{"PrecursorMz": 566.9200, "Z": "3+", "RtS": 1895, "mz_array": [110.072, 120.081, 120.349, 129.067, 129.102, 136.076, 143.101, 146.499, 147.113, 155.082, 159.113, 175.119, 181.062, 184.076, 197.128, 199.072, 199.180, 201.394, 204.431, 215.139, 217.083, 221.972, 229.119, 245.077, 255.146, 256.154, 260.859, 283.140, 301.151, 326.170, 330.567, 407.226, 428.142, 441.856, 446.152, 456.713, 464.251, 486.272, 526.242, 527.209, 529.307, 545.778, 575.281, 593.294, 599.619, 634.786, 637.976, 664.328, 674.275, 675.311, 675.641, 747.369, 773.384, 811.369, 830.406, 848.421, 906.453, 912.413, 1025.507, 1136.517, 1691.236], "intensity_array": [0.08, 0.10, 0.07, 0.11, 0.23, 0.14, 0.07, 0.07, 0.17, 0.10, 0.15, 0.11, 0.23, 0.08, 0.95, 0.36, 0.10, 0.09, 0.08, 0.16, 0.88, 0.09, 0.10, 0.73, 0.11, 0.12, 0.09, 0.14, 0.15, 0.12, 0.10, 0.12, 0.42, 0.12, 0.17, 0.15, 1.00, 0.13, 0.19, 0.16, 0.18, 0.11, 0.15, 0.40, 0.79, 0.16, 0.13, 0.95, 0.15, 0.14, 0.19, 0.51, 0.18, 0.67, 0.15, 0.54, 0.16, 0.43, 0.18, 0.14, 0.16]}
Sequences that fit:
- DENSVELTM[Oxidation]AEGPYK: 0.90
PTMs: oxidation on M9 | Formula: C71H111N17O29S | Precursor mass error: -4.3 ppm | Intensity explained: 65% | Bonds covered: 10 of 14 | Species: Homo sapiens
Peaks accounted for:
129.102: y1-H2O
136.076: imm(Y)
147.113: y1
155.082: int. GP
197.128: int. LT-H2O
215.139: int. LT
217.083: a2
229.119: int. VE
245.077: b2
283.140: int. NSV-H2O
301.151: int. NSV
407.226: y3
428.142: b4-H2O
446.152: b4
456.713: y8²⁺
464.251: y4
527.209: b5-H2O
575.281: y5-H2O
593.294: y5
664.328: y6
747.369: y7-CH4SO
811.369: y7
848.421: y8-CH4SO
912.413: y8
1025.507: y9
1136.517: y10-H2O

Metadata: Sample species: Homo sapiens. Digestion of the proteins employed trypsin. Fragmented using HCD.